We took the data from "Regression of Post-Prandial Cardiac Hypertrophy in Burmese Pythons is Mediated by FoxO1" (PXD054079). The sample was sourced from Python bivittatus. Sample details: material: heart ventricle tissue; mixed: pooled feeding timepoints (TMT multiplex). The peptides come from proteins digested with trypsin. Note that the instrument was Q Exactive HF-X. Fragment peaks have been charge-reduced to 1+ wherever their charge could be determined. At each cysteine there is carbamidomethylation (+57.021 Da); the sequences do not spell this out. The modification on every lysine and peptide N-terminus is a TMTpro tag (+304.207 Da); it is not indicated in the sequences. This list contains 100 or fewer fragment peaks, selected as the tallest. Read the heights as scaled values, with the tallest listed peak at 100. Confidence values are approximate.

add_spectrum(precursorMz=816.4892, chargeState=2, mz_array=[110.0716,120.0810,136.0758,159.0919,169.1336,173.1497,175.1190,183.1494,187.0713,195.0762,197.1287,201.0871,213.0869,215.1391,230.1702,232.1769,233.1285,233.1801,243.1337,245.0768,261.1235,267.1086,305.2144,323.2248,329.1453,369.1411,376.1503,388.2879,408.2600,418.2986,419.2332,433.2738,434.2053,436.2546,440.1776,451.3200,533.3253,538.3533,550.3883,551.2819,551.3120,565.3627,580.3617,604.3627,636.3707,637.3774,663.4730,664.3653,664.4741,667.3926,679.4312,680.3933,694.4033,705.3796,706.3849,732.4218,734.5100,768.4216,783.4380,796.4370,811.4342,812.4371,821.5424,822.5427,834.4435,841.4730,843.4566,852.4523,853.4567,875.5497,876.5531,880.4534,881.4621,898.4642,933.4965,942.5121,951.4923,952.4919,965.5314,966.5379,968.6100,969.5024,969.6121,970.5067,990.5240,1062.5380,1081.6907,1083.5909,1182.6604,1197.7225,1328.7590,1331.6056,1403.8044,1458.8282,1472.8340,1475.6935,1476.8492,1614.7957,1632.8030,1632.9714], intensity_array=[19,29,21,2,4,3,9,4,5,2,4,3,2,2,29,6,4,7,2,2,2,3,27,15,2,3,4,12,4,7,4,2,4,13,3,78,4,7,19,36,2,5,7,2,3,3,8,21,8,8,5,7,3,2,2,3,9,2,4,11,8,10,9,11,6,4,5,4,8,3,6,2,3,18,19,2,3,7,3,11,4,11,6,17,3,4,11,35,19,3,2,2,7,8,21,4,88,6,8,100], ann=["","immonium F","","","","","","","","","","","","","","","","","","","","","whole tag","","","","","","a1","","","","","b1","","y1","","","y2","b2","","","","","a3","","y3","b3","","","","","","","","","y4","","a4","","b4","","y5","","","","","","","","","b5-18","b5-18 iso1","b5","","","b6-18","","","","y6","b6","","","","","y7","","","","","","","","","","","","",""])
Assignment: MDLFSALVK
Assignment confidence: 0.99
Next best: nothing close
Formula: C63[13C]14H128N12[15N]4O19S; Theoretical neutral mass: 1630.9613 Da; Bonds covered: 8 of 8; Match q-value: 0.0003; Species: Python bivittatus